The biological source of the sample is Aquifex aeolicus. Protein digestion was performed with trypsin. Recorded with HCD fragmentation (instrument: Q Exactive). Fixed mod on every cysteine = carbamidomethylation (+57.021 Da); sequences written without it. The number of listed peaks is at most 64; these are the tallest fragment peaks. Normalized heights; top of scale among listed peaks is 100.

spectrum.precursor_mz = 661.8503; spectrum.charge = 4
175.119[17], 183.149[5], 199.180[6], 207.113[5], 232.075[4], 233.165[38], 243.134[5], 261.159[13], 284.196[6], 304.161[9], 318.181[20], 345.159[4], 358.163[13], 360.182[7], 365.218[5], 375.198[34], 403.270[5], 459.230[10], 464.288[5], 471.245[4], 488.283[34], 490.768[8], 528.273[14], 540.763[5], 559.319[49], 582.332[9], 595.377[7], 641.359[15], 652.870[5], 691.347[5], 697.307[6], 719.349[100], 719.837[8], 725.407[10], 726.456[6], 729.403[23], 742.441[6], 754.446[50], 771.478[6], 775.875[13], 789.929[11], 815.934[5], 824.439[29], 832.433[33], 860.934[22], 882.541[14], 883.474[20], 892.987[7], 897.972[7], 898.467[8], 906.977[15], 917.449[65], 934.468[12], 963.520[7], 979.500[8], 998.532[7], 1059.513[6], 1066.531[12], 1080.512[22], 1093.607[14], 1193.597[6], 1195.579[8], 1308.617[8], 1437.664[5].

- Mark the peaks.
  719.35 -> y6 | 754.45 -> b6 | 559.32 -> y5 | 233.17 -> internal FL-CO | 375.20 -> y3 | 488.28 -> y4 | 832.43 -> y7 | 824.44 -> b14-H2O^2+ | 175.12 -> y1 | 906.98 -> b15^2+ | 641.36 -> b5 | 882.54 -> b7 | 528.27 -> b4 | 261.16 -> internal FL | 1066.53 -> y9 | 789.93 -> b13^2+ | 725.41 -> b12^2+ | 304.16 -> y2 | 898.47 -> b15-NH3^2+ | 979.50 -> y8 | 719.84 -> y12^2+ | 1195.58 -> y10 | 963.52 -> b16^2+ | 360.18 -> y6^2+ | 897.97 -> b15-H2O^2+ | 243.13 -> internal IE | 232.08 -> internal CA | 345.16 -> internal LCA

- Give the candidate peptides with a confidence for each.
  RIEELIKPLNNEESFLCAIAER, probability 0.99

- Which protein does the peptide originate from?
  Porphobilinogen deaminase (hemC, O66621), residues 205 to 226.